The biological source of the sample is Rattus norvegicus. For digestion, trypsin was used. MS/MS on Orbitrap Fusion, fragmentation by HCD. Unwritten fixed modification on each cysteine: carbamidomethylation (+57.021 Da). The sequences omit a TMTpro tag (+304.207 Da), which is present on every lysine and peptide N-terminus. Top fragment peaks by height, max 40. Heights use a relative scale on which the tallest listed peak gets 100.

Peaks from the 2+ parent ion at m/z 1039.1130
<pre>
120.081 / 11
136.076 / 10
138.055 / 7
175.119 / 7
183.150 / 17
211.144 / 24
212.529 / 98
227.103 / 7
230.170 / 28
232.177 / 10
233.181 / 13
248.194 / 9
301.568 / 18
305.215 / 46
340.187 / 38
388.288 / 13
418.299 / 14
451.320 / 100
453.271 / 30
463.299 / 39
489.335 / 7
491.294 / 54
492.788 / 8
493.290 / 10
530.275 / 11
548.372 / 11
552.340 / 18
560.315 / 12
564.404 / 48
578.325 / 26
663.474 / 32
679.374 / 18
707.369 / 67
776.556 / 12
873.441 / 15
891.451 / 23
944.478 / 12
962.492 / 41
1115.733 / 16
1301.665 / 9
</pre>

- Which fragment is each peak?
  {"451.320": "y1", "564.404": "y2", "663.474": "y3", "776.556": "y4", "1115.733": "y7", "491.294": "b1", "578.325": "b2", "707.369": "b3", "891.451": "b5", "962.492": "b6", "1301.665": "b9", "560.315": "b2-H2O", "873.441": "b5-H2O", "944.478": "b6-H2O", "463.299": "a1", "679.374": "a3", "183.150": "int PL-CO", "211.144": "int PL", "227.103": "int EP", "340.187": "int PLE", "453.271": "int PLEL", "552.340": "int PLELV", "305.215": "intact tag"}

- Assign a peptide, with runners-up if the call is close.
  WSEPSAPLELVIK
Confidence in the match: almost certain

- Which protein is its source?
  Immunoglobulin superfamily member 1 (Igsf1, Q925N6), residues 745 to 757.

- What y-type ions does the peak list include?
  y1, y2, y3, y4 and y7.

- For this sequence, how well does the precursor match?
  Calculated m/z: 1039.1131; error: -0.1 ppm.